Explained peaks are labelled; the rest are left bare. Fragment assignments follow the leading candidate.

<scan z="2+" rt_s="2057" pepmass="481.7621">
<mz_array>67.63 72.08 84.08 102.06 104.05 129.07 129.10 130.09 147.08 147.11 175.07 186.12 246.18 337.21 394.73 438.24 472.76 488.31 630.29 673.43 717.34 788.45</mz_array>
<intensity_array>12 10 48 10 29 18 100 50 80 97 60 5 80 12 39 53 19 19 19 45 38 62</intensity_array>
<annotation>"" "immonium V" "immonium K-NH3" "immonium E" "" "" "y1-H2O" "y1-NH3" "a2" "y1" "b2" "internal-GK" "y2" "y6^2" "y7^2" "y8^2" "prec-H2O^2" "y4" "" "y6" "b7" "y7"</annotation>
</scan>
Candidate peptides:
1. SSDGKLEVK - 99%
PTMs: none; Molecular formula: C40H71N11O16; Error: +1.7 ppm; Protein: Organic hydroperoxide resistance protein (ohr, Q88LR9); Position in protein: 24-32

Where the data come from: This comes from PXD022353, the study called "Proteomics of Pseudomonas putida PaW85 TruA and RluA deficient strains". Sample origin: Pseudomonas putida KT2440. Experimental condition: strain: PaW85 (KT2440 isogenic); material: whole cells; genotype: rluA deletion; medium: M9 glucose + casamino acids; time: mid-log phase. Protease for the digest: trypsin. Instrument = LTQ Orbitrap XL.